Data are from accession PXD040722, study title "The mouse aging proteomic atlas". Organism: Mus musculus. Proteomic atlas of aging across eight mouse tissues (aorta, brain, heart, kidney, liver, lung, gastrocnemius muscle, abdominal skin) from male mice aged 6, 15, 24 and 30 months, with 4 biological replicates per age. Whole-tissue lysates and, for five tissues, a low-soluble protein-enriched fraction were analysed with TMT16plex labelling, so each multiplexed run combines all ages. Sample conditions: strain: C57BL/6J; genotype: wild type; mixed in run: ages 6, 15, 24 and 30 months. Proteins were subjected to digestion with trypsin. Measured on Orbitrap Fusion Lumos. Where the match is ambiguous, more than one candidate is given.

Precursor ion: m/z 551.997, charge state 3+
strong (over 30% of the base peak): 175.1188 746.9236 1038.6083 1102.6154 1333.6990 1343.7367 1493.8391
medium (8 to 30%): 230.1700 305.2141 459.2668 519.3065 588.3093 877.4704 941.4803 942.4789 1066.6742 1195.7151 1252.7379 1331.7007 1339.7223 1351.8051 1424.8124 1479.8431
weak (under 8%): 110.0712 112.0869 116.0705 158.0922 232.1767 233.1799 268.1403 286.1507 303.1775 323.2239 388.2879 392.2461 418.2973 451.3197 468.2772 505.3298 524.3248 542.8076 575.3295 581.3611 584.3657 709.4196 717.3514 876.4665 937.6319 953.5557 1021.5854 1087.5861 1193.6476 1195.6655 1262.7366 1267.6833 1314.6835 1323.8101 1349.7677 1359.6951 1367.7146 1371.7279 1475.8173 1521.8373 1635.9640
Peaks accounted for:
y1 +R	175.1188
y2 +Q	303.1775
y4 +GV	459.2668
y5 +E	588.3093
y6 +E	717.3514
y7^2 +K[TMTpro]	575.3295
y8 +L	1262.7366
b1 +[TMTpro]-S	392.2461
b2 +L	505.3298
b3 +K[TMTpro]	937.6319
b4 +E	1066.6742
b5 +E	1195.7151
b6 +G	1252.7379
b7 +V	1351.8051
y1-NH3	158.0922
y2-NH3	286.1507
a7	1323.8101
Imm-R-NH3	112.0869
cleaved tag	305.2141
Suggested sequence: [TMTpro]-SLK[TMTpro]EEGVQR (confidence 99%)
Calculated mass: 1652.9707 Da
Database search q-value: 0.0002
Protein: Alpha-taxilin (Txlna, Q6PAM1)
Observed mass: 1652.969 Da
Order not shown by the fragments: none